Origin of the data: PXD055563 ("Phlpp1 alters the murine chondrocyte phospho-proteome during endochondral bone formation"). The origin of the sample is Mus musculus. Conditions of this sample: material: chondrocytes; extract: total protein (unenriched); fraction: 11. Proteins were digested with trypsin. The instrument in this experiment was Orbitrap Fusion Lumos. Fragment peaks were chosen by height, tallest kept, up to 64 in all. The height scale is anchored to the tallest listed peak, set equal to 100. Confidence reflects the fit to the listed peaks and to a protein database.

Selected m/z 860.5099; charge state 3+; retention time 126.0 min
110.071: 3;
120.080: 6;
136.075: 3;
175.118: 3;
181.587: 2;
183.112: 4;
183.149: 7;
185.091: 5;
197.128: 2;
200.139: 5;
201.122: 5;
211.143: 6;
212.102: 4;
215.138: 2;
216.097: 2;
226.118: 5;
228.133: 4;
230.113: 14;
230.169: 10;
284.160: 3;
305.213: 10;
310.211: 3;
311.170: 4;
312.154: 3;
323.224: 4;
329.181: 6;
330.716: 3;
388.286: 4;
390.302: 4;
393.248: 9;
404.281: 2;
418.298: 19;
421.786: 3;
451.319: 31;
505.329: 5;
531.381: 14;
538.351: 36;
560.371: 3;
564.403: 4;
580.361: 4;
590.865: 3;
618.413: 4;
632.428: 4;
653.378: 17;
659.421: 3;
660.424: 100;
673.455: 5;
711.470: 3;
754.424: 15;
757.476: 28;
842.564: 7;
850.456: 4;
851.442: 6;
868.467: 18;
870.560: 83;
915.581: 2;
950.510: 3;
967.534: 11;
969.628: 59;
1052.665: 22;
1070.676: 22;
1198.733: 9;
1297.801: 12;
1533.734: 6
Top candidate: [TMTpro]-LLEPLVTQVTTLVNTN[Deamidated]SK[TMTpro]
Est. probability: 0.99
Competing matches: -
Modifications: a TMTpro tag on the N-terminus, deamidation on N16 and a TMTpro tag on K18
Chemical formula: C103[13C]14H201N23[15N]4O36
Intensity explained: 84%
Backbone bonds with an ion: 15 of 17
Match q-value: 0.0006
Protein match: Catenin alpha-1 (Ctnna1, P26231)
Residues: 28-45
Marked peaks: y1 451.319 | y2 538.351 | y3 653.378 | y4 754.424 | y5 868.467 | y6 967.534 | b1 418.298 | b2 531.381 | b3 660.424 | b4 757.476 | b5 870.560 | b6 969.628 | b7 1070.676 | b8 1198.733 | b9 1297.801 | y5-H2O 850.456 | y5-NH3 851.442 | y6-NH3 950.510 | b7-H2O 1052.665 | a1 390.302 | a3 632.428 | a5 842.564 | int. VT-H2O 183.112 | int. PL-CO 183.149 | int. TL-H2O 197.128 | int. QV-CO 200.139 | int. VT 201.122 | int. PL 211.143 | int. TQ-H2O 212.102 | int. TL 215.138 | int. NT 216.097 | int. QV 228.133 | int. TQ 230.113 | int. PLV 310.211 | int. VTQ-H2O 311.170 | int. VTQ 329.181 | intact tag 305.213